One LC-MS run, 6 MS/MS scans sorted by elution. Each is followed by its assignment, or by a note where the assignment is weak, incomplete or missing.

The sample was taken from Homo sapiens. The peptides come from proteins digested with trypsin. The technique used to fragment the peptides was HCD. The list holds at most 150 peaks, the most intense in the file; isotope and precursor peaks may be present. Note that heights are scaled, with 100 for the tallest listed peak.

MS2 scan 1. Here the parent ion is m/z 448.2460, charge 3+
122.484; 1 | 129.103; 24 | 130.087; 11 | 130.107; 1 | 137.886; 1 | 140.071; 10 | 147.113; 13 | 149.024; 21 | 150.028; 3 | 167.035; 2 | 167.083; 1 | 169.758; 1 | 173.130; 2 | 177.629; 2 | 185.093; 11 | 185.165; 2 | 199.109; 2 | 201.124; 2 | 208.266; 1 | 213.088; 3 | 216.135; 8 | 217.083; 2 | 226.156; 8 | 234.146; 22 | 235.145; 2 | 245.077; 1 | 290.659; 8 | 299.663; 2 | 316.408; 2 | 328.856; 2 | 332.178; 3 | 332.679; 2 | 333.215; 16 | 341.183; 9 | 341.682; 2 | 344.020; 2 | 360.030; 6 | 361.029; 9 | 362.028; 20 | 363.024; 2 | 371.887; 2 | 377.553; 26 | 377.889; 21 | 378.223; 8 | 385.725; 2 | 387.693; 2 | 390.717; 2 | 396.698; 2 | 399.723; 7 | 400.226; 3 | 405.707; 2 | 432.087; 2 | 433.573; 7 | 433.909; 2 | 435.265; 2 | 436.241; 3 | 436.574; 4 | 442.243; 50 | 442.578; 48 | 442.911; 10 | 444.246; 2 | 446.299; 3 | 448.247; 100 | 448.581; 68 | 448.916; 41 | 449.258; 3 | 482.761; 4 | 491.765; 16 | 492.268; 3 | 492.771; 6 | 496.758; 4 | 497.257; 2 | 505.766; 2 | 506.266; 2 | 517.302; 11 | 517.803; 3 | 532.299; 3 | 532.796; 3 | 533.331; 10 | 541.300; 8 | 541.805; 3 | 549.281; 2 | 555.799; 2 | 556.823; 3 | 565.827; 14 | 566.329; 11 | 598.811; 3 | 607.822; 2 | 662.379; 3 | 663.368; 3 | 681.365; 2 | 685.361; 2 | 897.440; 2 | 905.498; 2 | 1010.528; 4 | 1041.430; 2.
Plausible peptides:
#1 (pyro)-QTPKKDESLVSK - 99%
Calculated mass: 1341.7140 Da
Intensity explained: 75%
Backbone bonds with an ion: 9 of 11
Order taken from the database: Q1-T2, K5-D6
Peak assignments: 147.113 = y1+, 234.146 = y2+, 333.215 = y3+, 446.299 = y4+, 533.331 = y5+, 662.379 = y6+, 905.498 = y8+, 517.302 = y9++, 565.827 = y10++, 377.553 = y10+++, 213.088 = b2+, 681.365 = b6+, 341.183 = b6++, 405.707 = b7++, 897.440 = b8+, 1010.528 = b9+, 505.766 = b9++, 598.811 = b11++, 129.103 = y1-H2O+, 130.087 = y1-NH3+, 216.135 = y2-H2O+, 444.246 = y8-H2O++, 556.823 = y10-H2O++, 332.178 = b6-H2O++, 396.698 = b7-H2O++, 496.758 = b9-H2O++, 185.093 = a2+, 442.243 = parent-H2O+++, 448.247 = parent+++, 173.130 = int SL-CO, 199.109 = int TP, 201.124 = int SL, 217.083 = int ES, 226.156 = int PK, 245.077 = int DE, 130.107 = y1-H2O+ M+1, 332.679 = b6-H2O++ M+1, 341.682 = b6++ M+1, 377.889 = y10+++ M+1, 378.223 = y10+++ M+2, 442.578 = parent-H2O+++ M+1, 442.911 = parent-H2O+++ M+2, 448.581 = parent+++ M+1, 448.916 = parent+++ M+2, 497.257 = b9-H2O++ M+1, 506.266 = b9++ M+1, 517.803 = y9++ M+1, 566.329 = y10++ M+1

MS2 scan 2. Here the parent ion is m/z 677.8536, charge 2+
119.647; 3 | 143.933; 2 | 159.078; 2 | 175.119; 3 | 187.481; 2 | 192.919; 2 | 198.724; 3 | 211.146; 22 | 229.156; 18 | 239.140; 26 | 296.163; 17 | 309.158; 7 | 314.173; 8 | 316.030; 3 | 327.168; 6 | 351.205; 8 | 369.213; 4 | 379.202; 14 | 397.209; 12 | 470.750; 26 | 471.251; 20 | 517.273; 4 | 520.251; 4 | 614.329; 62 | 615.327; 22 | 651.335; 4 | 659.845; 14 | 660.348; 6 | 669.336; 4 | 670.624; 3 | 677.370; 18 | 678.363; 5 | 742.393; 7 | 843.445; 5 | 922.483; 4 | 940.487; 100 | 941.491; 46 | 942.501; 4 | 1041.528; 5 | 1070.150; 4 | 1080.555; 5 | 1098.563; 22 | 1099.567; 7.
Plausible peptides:
#1 (ac)-TLGTPTQPGSTPR - 99%
Calculated mass: 1353.6888 Da
Intensity explained: 75%
Backbone bonds with an ion: 8 of 12
Order taken from the database: T1-L2, G9-P12
Peak assignments: 175.119 = y1+, 517.273 = y5+, 614.329 = y6+, 742.393 = y7+, 843.445 = y8+, 940.487 = y9+, 470.750 = y9++, 1041.528 = y10+, 1098.563 = y11+, 314.173 = b3+, 922.483 = y9-H2O+, 1080.555 = y11-H2O+, 239.140 = b2-H2O+, 296.163 = b3-H2O+, 397.209 = b4-H2O+, 229.156 = a2+, 669.336 = parent-NH3++, 159.078 = int GT, 309.158 = int PTQ-H2O, 327.168 = int PTQ, 369.213 = int LGTP, 471.251 = y9++ M+1, 941.491 = y9+ M+1, 942.501 = y9+ M+2, 1099.567 = y11+ M+1

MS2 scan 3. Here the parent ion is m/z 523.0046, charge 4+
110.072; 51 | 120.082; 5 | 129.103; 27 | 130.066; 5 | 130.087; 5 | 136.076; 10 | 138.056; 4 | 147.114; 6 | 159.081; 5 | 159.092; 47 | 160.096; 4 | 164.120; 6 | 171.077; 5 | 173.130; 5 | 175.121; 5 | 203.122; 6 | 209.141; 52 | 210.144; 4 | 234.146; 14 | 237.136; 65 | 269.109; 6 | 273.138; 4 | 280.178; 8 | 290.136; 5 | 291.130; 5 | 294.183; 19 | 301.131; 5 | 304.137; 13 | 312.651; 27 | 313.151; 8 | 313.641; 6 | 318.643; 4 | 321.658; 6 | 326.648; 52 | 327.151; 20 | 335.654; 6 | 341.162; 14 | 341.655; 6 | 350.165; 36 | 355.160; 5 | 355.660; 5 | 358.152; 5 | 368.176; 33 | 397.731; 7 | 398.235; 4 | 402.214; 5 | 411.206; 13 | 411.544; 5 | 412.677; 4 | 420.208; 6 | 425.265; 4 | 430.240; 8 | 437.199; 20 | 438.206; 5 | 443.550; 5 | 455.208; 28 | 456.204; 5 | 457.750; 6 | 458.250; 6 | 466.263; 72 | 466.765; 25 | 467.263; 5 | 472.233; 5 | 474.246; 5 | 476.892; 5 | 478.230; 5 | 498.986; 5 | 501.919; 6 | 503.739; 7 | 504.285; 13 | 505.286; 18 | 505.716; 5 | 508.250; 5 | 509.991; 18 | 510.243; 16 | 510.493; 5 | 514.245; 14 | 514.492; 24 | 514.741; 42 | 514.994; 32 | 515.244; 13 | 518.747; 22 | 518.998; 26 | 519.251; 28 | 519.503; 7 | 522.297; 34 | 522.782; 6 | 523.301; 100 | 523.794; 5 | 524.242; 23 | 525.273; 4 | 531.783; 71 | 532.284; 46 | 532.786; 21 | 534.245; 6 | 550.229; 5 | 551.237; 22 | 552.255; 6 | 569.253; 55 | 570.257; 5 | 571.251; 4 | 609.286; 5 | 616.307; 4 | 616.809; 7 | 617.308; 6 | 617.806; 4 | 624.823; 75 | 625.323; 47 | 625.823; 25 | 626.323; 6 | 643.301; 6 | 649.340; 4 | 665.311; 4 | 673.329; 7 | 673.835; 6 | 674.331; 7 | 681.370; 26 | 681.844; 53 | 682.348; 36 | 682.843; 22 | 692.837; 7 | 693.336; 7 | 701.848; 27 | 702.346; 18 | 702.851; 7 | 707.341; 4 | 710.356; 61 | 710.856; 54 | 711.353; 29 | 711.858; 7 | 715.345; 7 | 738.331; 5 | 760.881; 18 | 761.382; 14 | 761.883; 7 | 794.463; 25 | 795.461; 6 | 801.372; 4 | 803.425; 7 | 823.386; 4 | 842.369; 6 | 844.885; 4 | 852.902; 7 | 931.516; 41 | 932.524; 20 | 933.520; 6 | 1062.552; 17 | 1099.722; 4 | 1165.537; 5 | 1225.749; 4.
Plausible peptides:
#1 HVMSNTGNWMHIRYQSK - 99%
Calculated mass: 2087.9782 Da
Intensity explained: 67%
Backbone bonds with an ion: 14 of 16
Order taken from the database: H1-V2, Y14-Q15
Peak assignments: 147.114 = y1+, 234.146 = y2+, 525.273 = y4+, 681.370 = y5+, 794.463 = y6+, 397.731 = y6++, 931.516 = y7+, 466.263 = y7++, 1062.552 = y8+, 531.783 = y8++, 624.823 = y9++, 681.844 = y10++, 710.356 = y11++, 760.881 = y12++, 237.136 = b2+, 368.176 = b3+, 455.208 = b4+, 569.253 = b5+, 335.654 = b6++, 129.103 = y1-H2O+, 130.087 = y1-NH3+, 457.750 = y7-NH3++, 616.307 = y9-NH3++, 673.329 = y10-NH3++, 701.848 = y11-NH3++, 852.902 = y14-NH3++, 350.165 = b3-H2O+, 437.199 = b4-H2O+, 551.237 = b5-H2O+, 326.648 = b6-H2O++, 355.160 = b7-H2O++, 412.677 = b8-NH3++, 505.716 = b9-NH3++, 209.141 = a2+, 518.747 = parent-NH3++++, 269.109 = int MH, 273.138 = int NW-CO, 301.131 = int NW, 358.152 = int GNW, 110.072 = Imm-H, 136.076 = Imm-Y, 159.092 = Imm-W, 160.096 = Imm-W M+1, 210.144 = a2+ M+1, 327.151 = b6-H2O++ M+1, 398.235 = y6++ M+1, 438.206 = b4-H2O+ M+1, 458.250 = y7-NH3++ M+1, 466.765 = y7++ M+1, 467.263 = y7++ M+2, 518.998 = parent-NH3++++ M+1, 519.251 = parent-NH3++++ M+2, 519.503 = parent-NH3++++ M+3, 532.284 = y8++ M+1, 532.786 = y8++ M+2, 570.257 = b5+ M+1, 625.323 = y9++ M+1, 625.823 = y9++ M+2, 626.323 = y9++ M+3, 673.835 = y10-NH3++ M+1, 674.331 = y10-NH3++ M+2, 682.348 = y10++ M+1, 702.346 = y11-NH3++ M+1, 702.851 = y11-NH3++ M+2, 710.856 = y11++ M+1, 711.353 = y11++ M+2, 711.858 = y11++ M+3, 761.382 = y12++ M+1, 761.883 = y12++ M+2, 795.461 = y6+ M+1, 932.524 = y7+ M+1, 933.520 = y7+ M+2

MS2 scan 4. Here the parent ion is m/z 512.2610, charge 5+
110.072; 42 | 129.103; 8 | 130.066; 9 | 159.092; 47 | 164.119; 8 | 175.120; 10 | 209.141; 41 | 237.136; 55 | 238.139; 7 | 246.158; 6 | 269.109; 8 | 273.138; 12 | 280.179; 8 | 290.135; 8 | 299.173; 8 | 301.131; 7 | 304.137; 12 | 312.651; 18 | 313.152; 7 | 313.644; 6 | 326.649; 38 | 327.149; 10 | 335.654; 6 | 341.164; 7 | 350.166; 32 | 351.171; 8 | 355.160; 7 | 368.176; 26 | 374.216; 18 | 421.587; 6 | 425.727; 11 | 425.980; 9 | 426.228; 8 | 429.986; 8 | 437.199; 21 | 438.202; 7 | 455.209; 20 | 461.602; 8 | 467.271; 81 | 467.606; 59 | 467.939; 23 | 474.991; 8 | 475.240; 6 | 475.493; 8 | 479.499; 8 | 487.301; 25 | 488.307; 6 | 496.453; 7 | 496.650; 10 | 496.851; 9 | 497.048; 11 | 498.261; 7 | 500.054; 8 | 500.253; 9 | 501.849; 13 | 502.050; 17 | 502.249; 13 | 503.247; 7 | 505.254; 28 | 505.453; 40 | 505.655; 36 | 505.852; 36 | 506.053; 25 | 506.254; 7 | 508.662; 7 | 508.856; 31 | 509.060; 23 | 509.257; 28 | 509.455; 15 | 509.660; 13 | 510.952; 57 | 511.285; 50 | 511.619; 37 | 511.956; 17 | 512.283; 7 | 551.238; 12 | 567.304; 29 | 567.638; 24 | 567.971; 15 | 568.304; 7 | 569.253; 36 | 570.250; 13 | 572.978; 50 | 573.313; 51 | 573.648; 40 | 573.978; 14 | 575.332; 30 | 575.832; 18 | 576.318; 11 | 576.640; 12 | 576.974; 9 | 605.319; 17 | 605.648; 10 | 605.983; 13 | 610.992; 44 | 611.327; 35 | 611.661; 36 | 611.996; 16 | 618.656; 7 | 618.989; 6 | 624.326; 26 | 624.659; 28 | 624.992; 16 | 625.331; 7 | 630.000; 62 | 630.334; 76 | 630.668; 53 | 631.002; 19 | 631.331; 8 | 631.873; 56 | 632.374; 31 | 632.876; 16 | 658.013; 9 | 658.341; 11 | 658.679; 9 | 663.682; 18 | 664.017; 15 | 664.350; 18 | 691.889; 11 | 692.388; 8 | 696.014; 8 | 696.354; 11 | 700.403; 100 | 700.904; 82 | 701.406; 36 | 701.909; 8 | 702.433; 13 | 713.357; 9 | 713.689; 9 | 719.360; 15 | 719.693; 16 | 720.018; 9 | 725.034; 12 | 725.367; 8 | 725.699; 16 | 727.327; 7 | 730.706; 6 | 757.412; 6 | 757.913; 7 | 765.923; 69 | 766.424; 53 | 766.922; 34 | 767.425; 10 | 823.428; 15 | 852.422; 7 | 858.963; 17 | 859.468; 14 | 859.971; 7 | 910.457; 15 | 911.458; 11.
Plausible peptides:
#1 HVMSNTGNWMHIRYQSKLQAR - 99%
Calculated mass: 2556.2590 Da
Intensity explained: 65%
Backbone bonds with an ion: 16 of 20
Order taken from the database: H1-V2, R13-Q15, S16-K17
Peak assignments: 175.120 = y1+, 246.158 = y2+, 374.216 = y3+, 487.301 = y4+, 702.433 = y6+, 575.332 = y9++, 631.873 = y10++, 421.587 = y10+++, 700.403 = y11++, 467.271 = y11+++, 765.923 = y12++, 858.963 = y13++, 572.978 = y13+++, 610.992 = y14+++, 630.000 = y15+++, 663.682 = y16+++, 730.706 = y18+++, 237.136 = b2+, 368.176 = b3+, 455.209 = b4+, 569.253 = b5+, 335.654 = b6++, 727.327 = b7+, 691.889 = y11-NH3++, 757.412 = y12-NH3++, 350.166 = b3-H2O+, 437.199 = b4-H2O+, 551.238 = b5-H2O+, 326.649 = b6-H2O++, 355.160 = b7-H2O++, 209.141 = a2+, 508.662 = parent-H2O^5, 508.856 = parent-NH3^5, 269.109 = int MH, 273.138 = int NW-CO, 301.131 = int NW, 110.072 = Imm-H, 159.092 = Imm-W, 238.139 = b2+ M+1, 327.149 = b6-H2O++ M+1, 351.171 = b3-H2O+ M+1, 438.202 = b4-H2O+ M+1, 467.606 = y11+++ M+1, 467.939 = y11+++ M+2, 488.307 = y4+ M+1, 509.060 = parent-NH3^5 M+1, 509.257 = parent-NH3^5 M+2, 509.455 = parent-NH3^5 M+3, 573.313 = y13+++ M+1, 573.648 = y13+++ M+2, 573.978 = y13+++ M+3, 575.832 = y9++ M+1, 611.327 = y14+++ M+1, 611.661 = y14+++ M+2, 611.996 = y14+++ M+3, 630.334 = y15+++ M+1, 630.668 = y15+++ M+2, 631.002 = y15+++ M+3, 632.374 = y10++ M+1, 632.876 = y10++ M+2, 664.017 = y16+++ M+1, 664.350 = y16+++ M+2, 692.388 = y11-NH3++ M+1, 700.904 = y11++ M+1, 701.406 = y11++ M+2, 701.909 = y11++ M+3, 757.913 = y12-NH3++ M+1, 766.424 = y12++ M+1, 766.922 = y12++ M+2, 767.425 = y12++ M+3, 859.468 = y13++ M+1, 859.971 = y13++ M+2

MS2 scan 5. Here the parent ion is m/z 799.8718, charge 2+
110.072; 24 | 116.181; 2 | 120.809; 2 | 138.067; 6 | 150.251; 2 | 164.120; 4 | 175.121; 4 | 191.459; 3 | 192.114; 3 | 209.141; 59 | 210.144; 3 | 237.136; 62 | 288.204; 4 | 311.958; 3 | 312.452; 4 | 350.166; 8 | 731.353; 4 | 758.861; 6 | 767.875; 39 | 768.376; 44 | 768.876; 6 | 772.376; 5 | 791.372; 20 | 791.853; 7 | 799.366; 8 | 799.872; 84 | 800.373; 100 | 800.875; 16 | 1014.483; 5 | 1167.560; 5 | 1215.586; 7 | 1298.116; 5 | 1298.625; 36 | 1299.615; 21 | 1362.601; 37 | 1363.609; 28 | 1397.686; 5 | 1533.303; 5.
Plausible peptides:
#1 HVMSNTGNWM(ox)HIR - 60%
#2 HVM(ox)SNTGNWMHIR - 30%
Peak assignments (top candidate): 175.121 = y1+, 288.204 = y2+, 1362.601 = y11+, 731.353 = y12++, 237.136 = b2+, 1397.686 = y12-CH4SO+, 350.166 = b3-H2O+, 209.141 = a2+, 767.875 = parent-CH4SO++, 791.372 = parent-NH3++, 799.872 = parent++, 110.072 = Imm-H, 210.144 = a2+ M+1, 768.376 = parent-CH4SO++ M+1, 768.876 = parent-CH4SO++ M+2, 800.373 = parent++ M+1, 800.875 = parent++ M+2, 1363.609 = y11+ M+1

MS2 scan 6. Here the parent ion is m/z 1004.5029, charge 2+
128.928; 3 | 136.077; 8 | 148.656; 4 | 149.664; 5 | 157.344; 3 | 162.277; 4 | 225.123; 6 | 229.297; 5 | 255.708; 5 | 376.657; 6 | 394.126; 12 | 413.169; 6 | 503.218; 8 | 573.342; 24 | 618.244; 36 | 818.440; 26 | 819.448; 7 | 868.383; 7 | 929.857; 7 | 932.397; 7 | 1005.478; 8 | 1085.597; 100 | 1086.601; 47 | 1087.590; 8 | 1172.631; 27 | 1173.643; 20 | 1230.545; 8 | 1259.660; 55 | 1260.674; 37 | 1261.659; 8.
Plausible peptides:
#1 (ac)-SIYDDISSPGLGSTPLTSR - 90%
Calculated mass: 2006.9797 Da
Intensity explained: 74%
Backbone bonds with an ion: 5 of 18
Order taken from the database: S1-I6, P9-L11, G12-T14, P15-R19
Peak assignments: 573.342 = y5+, 818.440 = y8+, 1085.597 = y11+, 1172.631 = y12+, 1259.660 = y13+, 225.123 = b2-H2O+, 503.218 = b4-H2O+, 618.244 = b5-H2O+, 394.126 = int YDD, 136.077 = Imm-Y, 819.448 = y8+ M+1, 1086.601 = y11+ M+1, 1173.643 = y12+ M+1